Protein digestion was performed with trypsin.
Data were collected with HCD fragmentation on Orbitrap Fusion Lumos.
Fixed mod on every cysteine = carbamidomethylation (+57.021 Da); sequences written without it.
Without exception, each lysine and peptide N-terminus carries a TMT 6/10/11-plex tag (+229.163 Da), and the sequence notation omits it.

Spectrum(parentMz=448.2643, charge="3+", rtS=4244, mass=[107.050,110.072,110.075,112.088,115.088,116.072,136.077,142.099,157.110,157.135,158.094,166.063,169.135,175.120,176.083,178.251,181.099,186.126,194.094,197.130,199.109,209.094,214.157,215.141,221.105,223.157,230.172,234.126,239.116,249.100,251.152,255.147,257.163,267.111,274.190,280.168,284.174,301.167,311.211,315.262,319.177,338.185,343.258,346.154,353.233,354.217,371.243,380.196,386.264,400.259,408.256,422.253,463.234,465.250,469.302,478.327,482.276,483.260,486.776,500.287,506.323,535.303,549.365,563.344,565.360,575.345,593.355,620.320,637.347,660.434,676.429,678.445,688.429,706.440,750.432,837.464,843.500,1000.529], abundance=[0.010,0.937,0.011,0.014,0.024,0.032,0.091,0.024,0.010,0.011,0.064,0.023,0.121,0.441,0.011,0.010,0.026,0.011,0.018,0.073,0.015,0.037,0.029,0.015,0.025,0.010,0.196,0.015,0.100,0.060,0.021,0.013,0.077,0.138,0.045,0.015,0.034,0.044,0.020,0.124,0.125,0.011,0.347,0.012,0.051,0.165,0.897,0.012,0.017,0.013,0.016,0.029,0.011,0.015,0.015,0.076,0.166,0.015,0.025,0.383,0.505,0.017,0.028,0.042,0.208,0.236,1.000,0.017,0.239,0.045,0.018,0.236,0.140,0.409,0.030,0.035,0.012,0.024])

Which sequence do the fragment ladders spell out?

A precursor at m/z 448.2643 with charge 3+ means a neutral mass of 1341.771 Da.

The y ions, taken from the C-terminus, build up from water plus a proton (19.018):
y1 175.120: +156.102 = R
y2 274.190: +99.070 = V
y3 371.243: +97.053 = P
y4 500.287: +129.044 = E
y5 637.347: +137.060 = H
y6 750.432: +113.085 = L/I
y7 837.464: +87.032 = S
y8 1000.529: +163.065 = Y
From the last y ion to the whole peptide (MH+): 342.25 = L/I with the terminal +229.16

Series: b; read from: N-terminus; start: a proton (1.007):
b1 343.258: +342.251 = L/I with the terminal +229.16
b2 506.323: +163.065 = Y
b3 593.355: +87.032 = S
b4 706.440: +113.085 = L/I
b5 843.500: +137.060 = H

The matching peptide is LYSLHEPVR; 1341.761 Da is its calculated mass. The ladders do not distinguish L from I.

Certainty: very strong, 99%
Peak labels:
immonium H	110.072
immonium R-NH3	112.088
immonium Y	136.077
y1-H2O	157.110
y1-NH3	158.094
PV-CO internal	169.135
y1	175.120
y3 2+	186.126
PV internal	197.130
LH-CO internal	223.157
tag ion	230.172
HE-CO internal	239.116
HE-H2O internal	249.100
LH internal	251.152
y2-NH3	257.163
HE internal	267.111
y2	274.190
a1	315.262
y5 2+	319.177
SLH internal	338.185
b1	343.258
y3-H2O	353.233
y3-NH3	354.217
y3	371.243
LHE internal	380.196
b5 2+	422.253
HEPV internal	463.234
a2	478.327
y4-H2O	482.276
y4-NH3	483.260
b6 2+	486.776
y4	500.287
b2	506.323
b7 2+	535.303
a3	565.360
b3-H2O	575.345
b3	593.355
y5-NH3	620.320
y5	637.347
a4	678.445
b4-H2O	688.429
b4	706.440
y6	750.432
y7	837.464
b5	843.500
y8	1000.529